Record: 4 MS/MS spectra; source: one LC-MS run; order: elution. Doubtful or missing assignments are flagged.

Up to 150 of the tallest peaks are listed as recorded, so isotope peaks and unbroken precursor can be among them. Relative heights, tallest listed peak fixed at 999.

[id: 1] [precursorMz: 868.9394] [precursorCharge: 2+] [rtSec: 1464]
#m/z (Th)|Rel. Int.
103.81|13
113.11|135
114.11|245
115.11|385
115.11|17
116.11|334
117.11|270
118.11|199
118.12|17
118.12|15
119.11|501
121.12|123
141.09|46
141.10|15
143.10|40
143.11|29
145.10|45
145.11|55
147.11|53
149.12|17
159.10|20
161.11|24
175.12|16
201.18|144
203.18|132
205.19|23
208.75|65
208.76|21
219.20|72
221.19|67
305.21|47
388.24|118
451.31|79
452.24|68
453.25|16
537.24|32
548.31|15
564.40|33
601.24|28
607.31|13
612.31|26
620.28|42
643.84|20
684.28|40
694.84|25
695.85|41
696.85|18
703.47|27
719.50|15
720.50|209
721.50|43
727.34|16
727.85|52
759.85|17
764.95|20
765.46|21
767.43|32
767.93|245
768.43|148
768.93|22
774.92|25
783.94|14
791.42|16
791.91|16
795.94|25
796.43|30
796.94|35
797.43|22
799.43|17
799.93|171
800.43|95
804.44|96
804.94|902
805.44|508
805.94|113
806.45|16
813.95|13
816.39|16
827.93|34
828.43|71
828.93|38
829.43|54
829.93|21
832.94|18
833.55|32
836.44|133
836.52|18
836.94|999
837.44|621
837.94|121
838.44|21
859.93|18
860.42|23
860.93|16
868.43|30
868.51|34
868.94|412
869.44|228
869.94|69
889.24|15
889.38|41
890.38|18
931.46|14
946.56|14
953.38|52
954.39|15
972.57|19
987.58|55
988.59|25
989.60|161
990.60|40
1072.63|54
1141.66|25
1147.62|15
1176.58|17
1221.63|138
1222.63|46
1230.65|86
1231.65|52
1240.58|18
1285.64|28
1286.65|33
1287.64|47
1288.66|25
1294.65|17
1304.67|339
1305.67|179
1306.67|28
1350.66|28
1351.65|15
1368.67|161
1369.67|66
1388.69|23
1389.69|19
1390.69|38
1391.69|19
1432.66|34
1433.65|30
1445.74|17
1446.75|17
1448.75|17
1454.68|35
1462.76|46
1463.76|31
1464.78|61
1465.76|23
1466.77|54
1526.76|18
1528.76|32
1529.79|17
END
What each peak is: 451.31 is y1, 564.40 is y2, 720.50 is y3, 989.60 is y6, 1285.64 is y8, 452.24 is b1, 601.24 is b2, 703.47 is y3-NH3, 972.57 is y6-NH3, 1072.63 is y7-CH4SO, 1221.63 is y8-CH4SO, 537.24 is b2-CH4SO, 684.28 is b3-CH4SO, 953.38 is b6-CH4SO, 836.94 is parent-CH4SO²⁺, 859.93 is parent-H2O²⁺, 860.42 is parent-NH3²⁺, 868.94 is parent²⁺, 305.21 is intact tag, 113.11 is tag reporter, 114.11 is tag reporter, 115.11 is tag reporter, 115.11 is tag reporter, 116.11 is tag reporter, 117.11 is tag reporter, 118.11 is tag reporter, 118.12 is tag reporter, 118.12 is tag reporter, 119.11 is tag reporter, 121.12 is tag reporter, 453.25 is b1 13C, 721.50 is y3 13C, 837.44 is parent-CH4SO²⁺ 13C, 837.94 is parent-CH4SO²⁺ 13C2, 838.44 is parent-CH4SO²⁺ 13C3, 860.93 is parent-NH3²⁺ 13C, 869.44 is parent²⁺ 13C, 869.94 is parent²⁺ 13C2, 954.39 is b6-CH4SO 13C, 990.60 is y6 13C, 1222.63 is y8-CH4SO 13C, 1286.65 is y8 13C, 1287.64 is y8 13C2, 1288.66 is y8 13C3
Top candidate: (+304.21)-M(+15.99)C(+45.99)M(+15.99)PGDRIK(+304.21)
Reliability: 80%
Neutral mass: 1735.864 Da

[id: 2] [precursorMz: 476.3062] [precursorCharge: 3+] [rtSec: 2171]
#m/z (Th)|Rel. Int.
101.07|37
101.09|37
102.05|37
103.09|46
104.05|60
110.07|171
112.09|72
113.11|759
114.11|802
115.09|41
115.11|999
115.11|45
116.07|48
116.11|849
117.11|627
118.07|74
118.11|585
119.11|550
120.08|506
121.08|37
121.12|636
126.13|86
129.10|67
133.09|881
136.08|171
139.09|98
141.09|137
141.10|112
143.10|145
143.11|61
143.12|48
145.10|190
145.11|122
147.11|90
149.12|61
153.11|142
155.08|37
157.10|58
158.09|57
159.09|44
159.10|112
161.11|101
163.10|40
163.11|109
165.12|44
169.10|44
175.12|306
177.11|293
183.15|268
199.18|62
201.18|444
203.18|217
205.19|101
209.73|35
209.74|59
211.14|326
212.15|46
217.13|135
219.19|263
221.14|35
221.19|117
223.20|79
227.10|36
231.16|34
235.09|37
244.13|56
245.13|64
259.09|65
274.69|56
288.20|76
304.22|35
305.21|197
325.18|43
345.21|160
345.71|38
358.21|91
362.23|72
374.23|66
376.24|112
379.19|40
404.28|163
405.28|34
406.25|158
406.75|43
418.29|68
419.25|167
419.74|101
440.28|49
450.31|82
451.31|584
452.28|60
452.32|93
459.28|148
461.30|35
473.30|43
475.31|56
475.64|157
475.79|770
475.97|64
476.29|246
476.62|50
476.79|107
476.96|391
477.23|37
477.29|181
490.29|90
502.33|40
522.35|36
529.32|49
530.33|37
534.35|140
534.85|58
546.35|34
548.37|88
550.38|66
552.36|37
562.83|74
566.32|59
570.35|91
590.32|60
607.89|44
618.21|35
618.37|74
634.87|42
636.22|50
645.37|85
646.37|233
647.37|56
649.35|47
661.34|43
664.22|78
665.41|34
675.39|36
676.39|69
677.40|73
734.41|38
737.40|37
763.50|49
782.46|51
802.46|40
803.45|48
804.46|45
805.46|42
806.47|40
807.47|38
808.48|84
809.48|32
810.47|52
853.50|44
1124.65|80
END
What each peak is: none made
Top candidate: unidentified
Neutral mass: 1425.897 Da

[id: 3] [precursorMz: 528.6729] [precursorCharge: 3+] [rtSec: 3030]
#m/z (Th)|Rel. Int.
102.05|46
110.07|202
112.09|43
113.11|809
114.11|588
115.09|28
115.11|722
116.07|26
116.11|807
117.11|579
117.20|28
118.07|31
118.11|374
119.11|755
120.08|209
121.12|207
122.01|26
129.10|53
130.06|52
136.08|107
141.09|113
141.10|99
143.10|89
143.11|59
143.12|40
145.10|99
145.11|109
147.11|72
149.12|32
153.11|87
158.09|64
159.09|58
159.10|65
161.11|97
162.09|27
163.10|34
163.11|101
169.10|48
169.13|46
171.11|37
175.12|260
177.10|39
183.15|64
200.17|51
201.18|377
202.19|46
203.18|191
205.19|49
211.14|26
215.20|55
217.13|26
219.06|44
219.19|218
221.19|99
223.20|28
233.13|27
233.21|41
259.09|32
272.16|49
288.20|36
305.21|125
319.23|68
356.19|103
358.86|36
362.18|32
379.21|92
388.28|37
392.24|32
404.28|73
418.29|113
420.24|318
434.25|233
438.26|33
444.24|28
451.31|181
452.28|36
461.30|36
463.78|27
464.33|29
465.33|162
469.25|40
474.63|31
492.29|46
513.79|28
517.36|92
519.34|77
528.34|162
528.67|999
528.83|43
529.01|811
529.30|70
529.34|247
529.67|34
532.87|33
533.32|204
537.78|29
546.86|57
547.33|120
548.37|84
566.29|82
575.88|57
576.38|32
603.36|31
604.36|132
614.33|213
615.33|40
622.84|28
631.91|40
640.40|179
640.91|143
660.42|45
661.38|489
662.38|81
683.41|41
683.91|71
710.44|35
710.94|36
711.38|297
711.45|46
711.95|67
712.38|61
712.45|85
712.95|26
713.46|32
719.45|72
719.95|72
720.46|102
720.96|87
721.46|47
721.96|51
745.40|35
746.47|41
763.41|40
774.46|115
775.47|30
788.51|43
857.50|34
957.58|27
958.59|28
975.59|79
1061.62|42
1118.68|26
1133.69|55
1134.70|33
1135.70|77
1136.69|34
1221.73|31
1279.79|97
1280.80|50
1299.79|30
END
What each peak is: 175.12 is y1, 379.21 is y3, 492.29 is y4, 519.34 is y6²⁺, 575.88 is y7²⁺, 434.25 is b1, 547.33 is b2, 660.42 is b3, 546.86 is b4²⁺, 631.91 is b6²⁺, 158.09 is y1-NH3, 362.18 is y3-NH3, 528.67 is parent³⁺, 102.05 is immonium E, 112.09 is immonium R-NH3, 305.21 is intact tag, 113.11 is tag reporter, 114.11 is tag reporter, 115.11 is tag reporter, 116.11 is tag reporter, 117.11 is tag reporter, 118.11 is tag reporter, 119.11 is tag reporter, 121.12 is tag reporter, 529.01 is parent³⁺ 13C, 529.34 is parent³⁺ 13C2, 529.67 is parent³⁺ 13C3, 576.38 is y7²⁺ 13C
Top candidate: (+304.21)-ELIK(+304.21)LGFR
Reliability: 90%
Mods: an iTRAQ 8-plex tag on the N-terminus and an iTRAQ 8-plex tag on K4
Elemental formula: C60[13C]14H126N18[15N]2O17
Error: -3.2 ppm
Neutral mass: 1582.997 Da
Order not shown by the fragments: none

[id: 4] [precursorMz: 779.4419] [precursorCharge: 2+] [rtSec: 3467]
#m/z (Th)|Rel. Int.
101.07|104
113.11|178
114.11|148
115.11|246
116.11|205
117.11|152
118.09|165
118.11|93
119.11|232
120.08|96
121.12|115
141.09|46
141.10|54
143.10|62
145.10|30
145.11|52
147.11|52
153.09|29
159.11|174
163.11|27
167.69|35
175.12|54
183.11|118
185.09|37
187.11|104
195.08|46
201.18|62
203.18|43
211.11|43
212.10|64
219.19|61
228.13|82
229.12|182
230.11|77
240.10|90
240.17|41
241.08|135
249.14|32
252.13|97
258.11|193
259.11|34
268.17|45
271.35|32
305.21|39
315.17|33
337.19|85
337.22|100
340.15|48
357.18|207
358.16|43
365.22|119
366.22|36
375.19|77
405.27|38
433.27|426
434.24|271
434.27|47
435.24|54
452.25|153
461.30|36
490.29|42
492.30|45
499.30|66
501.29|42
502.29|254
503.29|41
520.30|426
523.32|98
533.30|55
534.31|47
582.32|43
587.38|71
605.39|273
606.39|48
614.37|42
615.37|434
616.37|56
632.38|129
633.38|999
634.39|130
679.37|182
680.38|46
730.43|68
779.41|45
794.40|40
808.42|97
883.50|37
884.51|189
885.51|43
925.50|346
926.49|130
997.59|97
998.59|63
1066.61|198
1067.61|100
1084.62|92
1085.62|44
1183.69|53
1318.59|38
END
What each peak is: none made
Top candidate: no reliable match
Neutral mass: 1556.869 Da

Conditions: Origin (species): Triticum aestivum. Flag leaf protein extracted in SDS buffer, chloroform/methanol precipitated, trypsin digested, reduced/alkylated (TCEP/MMTS), iTRAQ 8-plex labelled and pooled; high-pH C18 fractionation into 12 fractions; nanoLC C18 on Q Exactive HF, data-dependent MS/MS. Sample details: strain: near-isogenic line pair qDSI.4B.1-8; material: flag leaf; time: 7 days after anthesis; fraction: 8. The peptides come from proteins digested with trypsin. Source instrument: Q Exactive HF.